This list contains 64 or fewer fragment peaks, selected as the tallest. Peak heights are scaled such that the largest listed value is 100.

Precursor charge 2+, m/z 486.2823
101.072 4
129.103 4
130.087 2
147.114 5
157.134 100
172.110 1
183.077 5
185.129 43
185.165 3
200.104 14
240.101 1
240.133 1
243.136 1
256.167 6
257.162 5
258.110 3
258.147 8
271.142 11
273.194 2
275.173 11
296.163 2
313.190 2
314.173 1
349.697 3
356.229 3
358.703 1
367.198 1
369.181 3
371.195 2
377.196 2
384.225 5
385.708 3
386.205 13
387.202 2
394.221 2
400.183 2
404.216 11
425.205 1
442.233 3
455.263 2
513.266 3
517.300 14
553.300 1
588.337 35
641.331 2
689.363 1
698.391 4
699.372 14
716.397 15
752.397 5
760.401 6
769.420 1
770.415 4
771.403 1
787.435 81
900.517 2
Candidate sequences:
#1 AIAQAIEQK (99%)
Molecular formula: C42H74N12O14
Mass error: +5.5 ppm
Matched intensity: 91%
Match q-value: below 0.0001
Source protein: Pterin binding enzyme (DEACI_0769, A0A8S0Y358)
Location: 14-22
Measured neutral mass: 970.550 Da
Order not fixed by the main ion series: none
Annotation: 101.072 is Imm-Q | 129.103 is y1-H2O | 130.087 is y1-NH3 | 147.114 is y1 | 157.134 is a2 | 172.110 is internal AQ-CO | 185.129 is b2 | 200.104 is internal AQ | 240.101 is internal EQ-H2O | 243.136 is internal IE | 256.167 is b3 | 257.162 is y2-H2O | 258.110 is internal EQ | 258.147 is y2-NH3 | 271.142 is internal AQA | 275.173 is y2 | 296.163 is internal AIE-H2O | 313.190 is internal IAQ | 314.173 is internal AIE | 349.697 is y6-H2O++ | 356.229 is a4 | 358.703 is y6++ | 367.198 is b4-NH3 | 371.195 is internal IEQ | 384.225 is b4 | 385.708 is y7-NH3++ | 386.205 is y3-H2O | 394.221 is y7++ | 404.216 is y3 | 442.233 is internal QAIE | 455.263 is b5 | 517.300 is y4 | 588.337 is y5 | 698.391 is y6-H2O | 699.372 is y6-NH3 | 716.397 is y6 | 769.420 is y7-H2O | 770.415 is y7-NH3 | 787.435 is y7 | 900.517 is y8

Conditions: The origin of the sample is Acididesulfobacillus acetoxydans. Sample conditions: strain: DSM 29876; material: cells; medium: anoxic basal medium with glycerol and yeast extract; time: mid-exponential phase; treatment: nitrate as electron acceptor (20 mM nitrate). The proteins were cleaved with trypsin. The mass spectrometer used was Orbitrap Exploris 480, with HCD as the fragmentation method.